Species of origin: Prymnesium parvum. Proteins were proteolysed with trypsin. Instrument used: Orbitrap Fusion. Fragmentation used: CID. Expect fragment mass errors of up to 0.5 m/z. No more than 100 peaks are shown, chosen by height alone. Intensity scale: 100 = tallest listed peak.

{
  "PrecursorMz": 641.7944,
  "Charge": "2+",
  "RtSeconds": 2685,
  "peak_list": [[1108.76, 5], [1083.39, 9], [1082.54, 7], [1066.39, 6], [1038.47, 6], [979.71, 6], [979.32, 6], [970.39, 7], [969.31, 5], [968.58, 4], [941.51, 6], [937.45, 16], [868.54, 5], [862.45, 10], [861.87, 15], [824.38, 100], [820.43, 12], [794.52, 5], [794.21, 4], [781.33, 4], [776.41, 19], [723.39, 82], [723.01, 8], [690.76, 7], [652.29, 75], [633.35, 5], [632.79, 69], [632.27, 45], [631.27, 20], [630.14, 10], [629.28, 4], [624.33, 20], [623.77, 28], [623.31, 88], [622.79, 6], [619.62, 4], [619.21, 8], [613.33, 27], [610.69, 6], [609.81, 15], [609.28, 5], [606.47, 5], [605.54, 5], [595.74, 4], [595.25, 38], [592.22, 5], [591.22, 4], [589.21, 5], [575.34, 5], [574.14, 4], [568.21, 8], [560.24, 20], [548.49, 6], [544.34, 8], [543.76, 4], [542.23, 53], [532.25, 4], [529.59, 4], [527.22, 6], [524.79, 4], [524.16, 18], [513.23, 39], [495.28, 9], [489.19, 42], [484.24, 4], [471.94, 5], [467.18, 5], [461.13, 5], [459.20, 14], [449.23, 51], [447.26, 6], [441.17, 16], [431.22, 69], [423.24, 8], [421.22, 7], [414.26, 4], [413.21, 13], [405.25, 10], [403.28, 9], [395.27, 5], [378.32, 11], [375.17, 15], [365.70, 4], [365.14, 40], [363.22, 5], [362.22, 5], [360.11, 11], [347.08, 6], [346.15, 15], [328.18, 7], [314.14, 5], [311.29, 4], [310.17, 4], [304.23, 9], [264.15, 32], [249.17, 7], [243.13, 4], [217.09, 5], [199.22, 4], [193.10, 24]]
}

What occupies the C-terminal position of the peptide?
The residue is arginine (R).

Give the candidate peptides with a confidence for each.
ESELTAYNAER - confident

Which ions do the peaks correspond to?
217.09 (b2+), 304.23 (y2+), 328.18 (b3-H2O+), 346.15 (b3+), 375.17 (y3+), 431.22 (a4+), 441.17 (b4-H2O+), 459.20 (b4+), 489.19 (y4+), 532.25 (a5+), 542.23 (b5-H2O+), 560.24 (b5+), 613.33 (b6-H2O+), 631.27 (b6+), 632.79 (p-H2O++), 652.29 (y5+), 723.39 (y6+), 776.41 (b7-H2O+), 824.38 (y7+), 937.45 (y8+)

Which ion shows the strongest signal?
What appears at m/z 824.38 is y7+, namely the last 7 residues (TAYNAER), charge 1+.

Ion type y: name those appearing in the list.
y2, y3, y4, y5, y6, y7 and y8.